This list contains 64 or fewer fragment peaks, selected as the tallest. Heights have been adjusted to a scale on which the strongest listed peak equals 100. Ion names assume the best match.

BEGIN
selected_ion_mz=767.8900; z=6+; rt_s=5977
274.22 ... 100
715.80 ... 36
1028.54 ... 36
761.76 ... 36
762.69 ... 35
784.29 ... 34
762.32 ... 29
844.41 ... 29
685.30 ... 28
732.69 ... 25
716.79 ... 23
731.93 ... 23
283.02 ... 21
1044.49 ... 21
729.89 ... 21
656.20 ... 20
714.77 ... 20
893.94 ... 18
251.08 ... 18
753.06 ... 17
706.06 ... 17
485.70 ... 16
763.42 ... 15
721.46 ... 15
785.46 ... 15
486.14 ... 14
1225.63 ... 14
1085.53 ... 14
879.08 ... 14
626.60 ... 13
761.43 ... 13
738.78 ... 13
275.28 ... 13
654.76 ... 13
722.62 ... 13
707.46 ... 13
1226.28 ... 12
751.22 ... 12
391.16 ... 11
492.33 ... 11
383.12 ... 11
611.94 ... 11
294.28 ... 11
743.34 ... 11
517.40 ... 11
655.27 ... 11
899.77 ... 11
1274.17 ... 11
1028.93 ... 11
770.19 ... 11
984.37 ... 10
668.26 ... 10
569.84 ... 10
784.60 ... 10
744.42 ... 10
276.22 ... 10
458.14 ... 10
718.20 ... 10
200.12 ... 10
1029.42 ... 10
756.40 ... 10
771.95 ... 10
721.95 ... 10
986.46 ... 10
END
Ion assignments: y8 1028.54, b7 784.29, y13^2 844.41, b6 685.30, y14^2 893.94, b2 251.08, y11^2 721.46, y19^2 1225.63, y3 383.12, a7 756.40
Call: LHTDAFVPGQPFELQFLVLENEYQVFVNNK[+57.0215]PIC[+57.0215]QFAHR [less likely, 20%]; else LHTDAFVPGQPFELQFLVLENEYQVFVNNKPIC[+57.0215]QFAH[+57.0215]R [less likely, 10%]
Localization is not certain.
Neutral mass: 4601.296 Da

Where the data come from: Proteins were subjected to digestion with trypsin. Note that fragmentation was by HCD. Low-resolution MS/MS; allow 0.5 m/z on fragment masses.